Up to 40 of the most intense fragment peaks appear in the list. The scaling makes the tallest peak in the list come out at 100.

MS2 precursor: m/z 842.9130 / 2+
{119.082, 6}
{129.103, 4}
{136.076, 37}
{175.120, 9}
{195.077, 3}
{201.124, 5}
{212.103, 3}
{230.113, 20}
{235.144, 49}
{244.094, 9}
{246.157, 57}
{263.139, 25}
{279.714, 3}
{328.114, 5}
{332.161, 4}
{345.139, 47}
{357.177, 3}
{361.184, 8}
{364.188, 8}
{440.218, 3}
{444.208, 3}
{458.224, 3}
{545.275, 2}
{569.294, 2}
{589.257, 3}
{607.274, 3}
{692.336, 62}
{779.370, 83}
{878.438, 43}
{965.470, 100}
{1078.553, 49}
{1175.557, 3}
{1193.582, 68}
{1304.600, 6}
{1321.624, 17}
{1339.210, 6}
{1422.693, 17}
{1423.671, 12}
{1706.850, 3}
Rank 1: YVTQDLSVSPAYDAR
Confidence: 99%
Could also be: none found
Precursor mass error: +0.6 ppm
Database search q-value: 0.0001
Organism: Verticillium dahliae
Order not fixed by the main ion series: Y1-V2, P10-Y12
Ions assigned: 175.120: y1 | 246.157: y2 | 361.184: y3 | 692.336: y6 | 779.370: y7 | 878.438: y8 | 965.470: y9 | 1078.553: y10 | 1193.582: y11 | 1422.693: y13 | 263.139: b2 | 364.188: b3 | 607.274: b5 | 589.257: b5-H2O | 235.144: a2 | 201.124: VT internal | 212.103: TQ-H2O internal | 230.113: TQ internal | 244.094: QD internal | 332.161: PAY internal | 345.139: TQD internal | 357.177: QDL internal | 444.208: VTQD internal | 458.224: TQDL internal | 136.076: imm(Y)

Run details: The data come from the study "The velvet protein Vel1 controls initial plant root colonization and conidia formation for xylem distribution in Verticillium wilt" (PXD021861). The sample was sourced from Verticillium dahliae JR2. Proteolytic enzyme: trypsin. The instrument was Q Exactive HF. Fragments with a clear isotope pattern were recalculated as singly charged ions.